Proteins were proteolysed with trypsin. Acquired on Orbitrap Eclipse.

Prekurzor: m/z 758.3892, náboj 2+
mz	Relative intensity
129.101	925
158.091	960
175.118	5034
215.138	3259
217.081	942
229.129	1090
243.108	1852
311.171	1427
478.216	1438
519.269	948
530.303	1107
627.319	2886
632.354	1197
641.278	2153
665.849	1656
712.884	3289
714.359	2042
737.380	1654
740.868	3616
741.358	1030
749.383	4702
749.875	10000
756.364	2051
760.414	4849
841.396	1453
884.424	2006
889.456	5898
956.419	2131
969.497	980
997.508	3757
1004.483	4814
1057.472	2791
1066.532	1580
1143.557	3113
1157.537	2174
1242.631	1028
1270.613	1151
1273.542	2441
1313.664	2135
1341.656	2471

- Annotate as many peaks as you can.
  y1 +R at 175.12, y4 +C[Carbamidomethyl]LA at 519.27, y5 +L at 632.35, y7 +GA at 760.41, y8 +E at 889.46, y9 +D at 1004.48, y12 2+ +GLR at 665.85, b3 +ANG at 243.11, b6 +LRD at 627.32, b7 +E at 756.36, b9 +GA at 884.42, b10 +L at 997.51, b11 +C[Carbamidomethyl] at 1157.54, b12 +L at 1270.61, b13 +A at 1341.66, y2-NH3 at 229.13, y10-NH3 at 1143.56, y12-NH3 at 1313.66, y13-NH3 2+ at 714.36, a2 at 158.09, a12 at 1242.63, prec-H2O 2+ at 749.38, prec-NH3 2+ at 749.88

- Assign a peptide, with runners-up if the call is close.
  ANGLRDEGALC[Carbamidomethyl]LAR (prob. 99%)
Further peaks fit a co-eluting peptide: ELSETDSIYDSEK (2+, m/z 758.34): y4 at 478.22, y5 at 641.28, y7 at 841.40, y8 at 956.42, y9 at 1057.47, y11 at 1273.54